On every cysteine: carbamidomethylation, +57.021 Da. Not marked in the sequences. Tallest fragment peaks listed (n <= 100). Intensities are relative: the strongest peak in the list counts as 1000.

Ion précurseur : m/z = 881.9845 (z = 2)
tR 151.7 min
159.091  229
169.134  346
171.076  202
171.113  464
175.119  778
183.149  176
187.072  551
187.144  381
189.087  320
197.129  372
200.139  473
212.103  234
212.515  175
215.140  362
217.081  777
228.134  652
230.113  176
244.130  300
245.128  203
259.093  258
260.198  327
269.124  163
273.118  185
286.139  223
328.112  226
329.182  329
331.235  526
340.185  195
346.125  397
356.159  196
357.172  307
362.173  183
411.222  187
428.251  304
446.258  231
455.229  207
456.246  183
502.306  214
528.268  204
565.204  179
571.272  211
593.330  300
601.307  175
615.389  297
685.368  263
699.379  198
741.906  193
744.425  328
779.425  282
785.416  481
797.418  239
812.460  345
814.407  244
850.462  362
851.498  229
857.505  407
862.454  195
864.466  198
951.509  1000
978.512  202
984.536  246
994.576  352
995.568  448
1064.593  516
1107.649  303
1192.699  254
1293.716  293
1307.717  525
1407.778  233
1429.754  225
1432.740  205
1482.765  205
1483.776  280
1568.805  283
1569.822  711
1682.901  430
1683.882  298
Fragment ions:
  260.198 y2 +LK
  331.235 y3 +A
  446.258 y4 +D
  593.330 y5 +F
  779.425 y7 +SV
  850.462 y8 +A
  951.509 y9 +T
  1064.593 y10 +I
  1192.699 y11 +K
  1307.717 y12 +D
  171.113 b2 +GL
  228.134 b3 +G
  357.172 b4 +E
  456.246 b5 +V
  571.272 b6 +D
  699.379 b7 +K
  812.460 b8 +I
  984.536 b10 +TA
  1432.740 b14
  428.251 y4-H2O
  200.139 a3
  329.182 a4
  286.139 int(GEV)
  362.173 int(VFD)
Plausible peptides: {"GLGEVDKITASVFDALK": 0.99}
Modified residues: none | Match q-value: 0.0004 | Protein's organism: Cupriavidus metallidurans | Precursor neutral mass: 1761.954 Da | Peptide ends: one end was not made by the enzyme | Residues whose order the peaks leave open: G1-L2, S11-V12, L16-K17

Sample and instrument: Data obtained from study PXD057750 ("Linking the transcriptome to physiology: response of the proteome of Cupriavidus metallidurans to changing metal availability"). In terms of species, the sample is from Cupriavidus metallidurans CH34. Recorded for this sample: medium: Tris-buffered mineral salt medium with sodium gluconate. Enzyme used for proteolysis: trypsin. The instrument was Orbitrap Exploris 480, and the fragmentation method was HCD.